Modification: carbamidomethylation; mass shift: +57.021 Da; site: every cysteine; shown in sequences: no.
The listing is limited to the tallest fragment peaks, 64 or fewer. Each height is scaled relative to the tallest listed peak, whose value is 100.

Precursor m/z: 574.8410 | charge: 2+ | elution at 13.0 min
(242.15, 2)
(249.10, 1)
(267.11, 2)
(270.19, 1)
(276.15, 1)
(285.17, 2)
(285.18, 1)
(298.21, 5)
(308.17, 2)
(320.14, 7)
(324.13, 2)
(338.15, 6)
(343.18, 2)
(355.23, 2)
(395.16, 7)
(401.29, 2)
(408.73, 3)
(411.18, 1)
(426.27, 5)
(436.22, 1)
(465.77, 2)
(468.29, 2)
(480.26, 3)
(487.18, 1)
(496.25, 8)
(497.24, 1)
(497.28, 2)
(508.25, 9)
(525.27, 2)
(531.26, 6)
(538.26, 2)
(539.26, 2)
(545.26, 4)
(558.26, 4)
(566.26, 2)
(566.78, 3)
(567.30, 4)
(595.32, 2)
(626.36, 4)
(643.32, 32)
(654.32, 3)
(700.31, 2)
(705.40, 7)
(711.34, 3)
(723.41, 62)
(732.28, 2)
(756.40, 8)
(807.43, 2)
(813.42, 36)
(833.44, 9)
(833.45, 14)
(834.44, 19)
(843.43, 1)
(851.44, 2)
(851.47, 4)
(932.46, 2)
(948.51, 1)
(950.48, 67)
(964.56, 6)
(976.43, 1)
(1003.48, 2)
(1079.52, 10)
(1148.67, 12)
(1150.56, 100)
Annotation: 468.29 is y4 | 285.17 is y5++ +T | 626.36 is y6 +G | 723.41 is y7 +P | 851.47 is y8 +Q | 964.56 is y9 +I | 298.21 is b3 +ALI | 426.27 is b4 +Q | 705.40 is y7-H2O | 834.44 is y8-NH3 | 1148.67 is prec
Plausible peptides: {"ALIQPGTLAHK": "99%"}
Modifications: none; Error: -3.4 ppm; Cleavages seen: 6 of 10; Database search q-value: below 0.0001; From protein: CTP synthase (pyrG, B2ULX0); Location: 438-448; Protein's organism: Akkermansia muciniphila; Precursor neutral mass: 1147.667 Da; Residues the ladder does not order: A1-L2, L8-K11
Probably co-isolated: AEHGIFGYTR [z=2] - 338.15 is b3 | 395.16 is b4 | 496.25 is y4 | 508.25 is b5 | 643.32 is y5 | 756.40 is y6 | 813.42 is y7 | 950.48 is y8 | 1079.52 is y9

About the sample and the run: The sample was prepared from Akkermansia muciniphila ATCC BAA-835. Experimental condition: strain: ATCC BAA-835; treatment: monoculture; medium: BHI base medium; material: cell pellet; time: 24 h. Protein cleavage by trypsin. Instrument for these spectra: timsTOF Pro.